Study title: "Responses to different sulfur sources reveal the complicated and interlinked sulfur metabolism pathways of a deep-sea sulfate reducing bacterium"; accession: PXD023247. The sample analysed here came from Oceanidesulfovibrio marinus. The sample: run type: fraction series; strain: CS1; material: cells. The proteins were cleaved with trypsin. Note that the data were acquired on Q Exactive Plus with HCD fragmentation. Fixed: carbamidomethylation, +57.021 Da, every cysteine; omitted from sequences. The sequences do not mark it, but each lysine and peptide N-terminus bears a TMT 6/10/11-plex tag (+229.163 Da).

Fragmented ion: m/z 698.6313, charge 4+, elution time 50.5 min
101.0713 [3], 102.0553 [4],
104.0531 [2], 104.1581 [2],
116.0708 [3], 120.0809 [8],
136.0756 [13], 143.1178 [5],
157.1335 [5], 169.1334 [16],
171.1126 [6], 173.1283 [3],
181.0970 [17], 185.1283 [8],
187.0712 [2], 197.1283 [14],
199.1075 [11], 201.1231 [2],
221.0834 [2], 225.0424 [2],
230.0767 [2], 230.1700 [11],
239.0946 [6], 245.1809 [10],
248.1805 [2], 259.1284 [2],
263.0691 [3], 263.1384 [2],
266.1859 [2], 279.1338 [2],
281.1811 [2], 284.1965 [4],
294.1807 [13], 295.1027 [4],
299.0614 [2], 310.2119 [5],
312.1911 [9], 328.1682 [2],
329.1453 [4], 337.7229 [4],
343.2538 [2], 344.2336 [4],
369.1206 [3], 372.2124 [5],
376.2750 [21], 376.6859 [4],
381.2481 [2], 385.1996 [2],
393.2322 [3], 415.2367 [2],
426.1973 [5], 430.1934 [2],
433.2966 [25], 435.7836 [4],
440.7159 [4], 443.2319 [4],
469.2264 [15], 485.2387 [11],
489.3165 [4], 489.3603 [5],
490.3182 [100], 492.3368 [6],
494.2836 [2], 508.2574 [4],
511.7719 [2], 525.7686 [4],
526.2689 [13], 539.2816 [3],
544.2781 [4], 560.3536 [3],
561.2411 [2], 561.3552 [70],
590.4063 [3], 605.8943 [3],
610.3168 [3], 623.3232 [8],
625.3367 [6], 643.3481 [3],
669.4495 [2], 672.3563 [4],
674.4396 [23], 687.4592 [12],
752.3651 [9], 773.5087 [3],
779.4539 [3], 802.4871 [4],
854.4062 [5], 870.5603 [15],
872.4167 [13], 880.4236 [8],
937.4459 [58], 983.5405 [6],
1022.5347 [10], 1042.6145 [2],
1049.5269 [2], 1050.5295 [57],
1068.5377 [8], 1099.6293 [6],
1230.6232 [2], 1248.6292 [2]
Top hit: YTEEQGIPTIMTVGGDPVIAGGK
Conf.: 0.99
Competing matches: none
Chemical formula: C118[13C]8H205N27[15N]2O39S
Matched intensity: 72%
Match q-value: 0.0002
Precursor neutral mass: 2790.496 Da
Order taken from the database: P8-T9, I10-V13, G15-D16
Annotated peaks: 101.07: Q immonium, 102.06: E immonium, 104.05: M immonium, 136.08: Y immonium, 143.12: internal-GI-CO, 157.13: internal-IA-CO, 169.13: internal-PV-CO, 171.11: internal-GI, 173.13: internal-TV-CO, 181.10: internal-PT-H2O, 185.13: internal-IA, 197.13: internal-PV, 199.11: internal-PT, 201.12: internal-TV, 230.08: internal-GGD, 230.17: cleaved tag, 281.18: y4²⁺, 284.20: internal-VIA, 294.18: internal-IPT-H2O, 310.21: internal-PVI, 312.19: internal-IPT, 329.15: internal-VGGD, 337.72: y5²⁺, 376.28: y1, 381.25: internal-PVIA, 393.23: b1, 433.30: y2, 435.78: y7²⁺, 443.23: internal-PTIM, 490.32: y3, 494.28: b2, 544.28: internal-PTIMT, 561.36: y4, 623.32: b3, 643.35: internal-PTIMTV, 674.44: y5, 752.37: b4, 773.51: y6, 870.56: y7, 880.42: b5, 937.45: b6, 1022.53: a7, 1042.61: y9, 1050.53: b7, 1099.63: y10, 1230.62: b9-H2O, 1248.63: b9